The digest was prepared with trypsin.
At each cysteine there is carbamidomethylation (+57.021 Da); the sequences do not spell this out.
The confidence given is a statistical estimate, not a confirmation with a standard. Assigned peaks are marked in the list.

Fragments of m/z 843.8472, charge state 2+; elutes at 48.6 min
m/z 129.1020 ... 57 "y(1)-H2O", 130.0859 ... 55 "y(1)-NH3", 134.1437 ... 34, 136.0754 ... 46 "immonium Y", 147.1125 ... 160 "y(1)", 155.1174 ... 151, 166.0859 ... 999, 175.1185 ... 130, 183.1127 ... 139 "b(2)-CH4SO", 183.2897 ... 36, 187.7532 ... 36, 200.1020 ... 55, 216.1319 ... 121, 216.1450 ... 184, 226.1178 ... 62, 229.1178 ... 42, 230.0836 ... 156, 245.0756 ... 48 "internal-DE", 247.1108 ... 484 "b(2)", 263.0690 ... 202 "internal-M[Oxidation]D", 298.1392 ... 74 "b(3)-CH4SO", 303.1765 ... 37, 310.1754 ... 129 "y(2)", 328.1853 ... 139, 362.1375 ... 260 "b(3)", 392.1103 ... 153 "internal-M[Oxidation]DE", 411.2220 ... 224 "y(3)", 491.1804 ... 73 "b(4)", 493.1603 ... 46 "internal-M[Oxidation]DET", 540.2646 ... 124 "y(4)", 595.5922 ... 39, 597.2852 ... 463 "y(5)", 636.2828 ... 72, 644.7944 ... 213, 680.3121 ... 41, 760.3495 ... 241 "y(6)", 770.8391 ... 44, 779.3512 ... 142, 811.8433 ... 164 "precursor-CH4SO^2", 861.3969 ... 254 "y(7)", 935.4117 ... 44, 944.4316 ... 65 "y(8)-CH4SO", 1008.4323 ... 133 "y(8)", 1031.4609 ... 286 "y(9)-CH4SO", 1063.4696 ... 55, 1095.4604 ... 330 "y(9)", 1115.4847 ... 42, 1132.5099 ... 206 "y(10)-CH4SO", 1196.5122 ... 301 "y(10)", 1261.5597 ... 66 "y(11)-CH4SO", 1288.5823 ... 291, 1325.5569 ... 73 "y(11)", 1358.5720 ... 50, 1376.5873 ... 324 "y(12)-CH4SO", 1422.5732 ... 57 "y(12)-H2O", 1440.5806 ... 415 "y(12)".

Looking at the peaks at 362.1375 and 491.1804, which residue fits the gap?
Difference 129.0429, in line with glutamate (E) (residue mass 129.0426).

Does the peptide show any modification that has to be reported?
Yes. The peptide carries the following: oxidation on M2 and oxidation on M7.

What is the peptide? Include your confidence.
VM[Oxidation]DETSM[Oxidation]TYGETYK 99%

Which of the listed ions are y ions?
y1, y2, y3, y4, y5, y6, y7, y8, y9, y10, y11 and y12.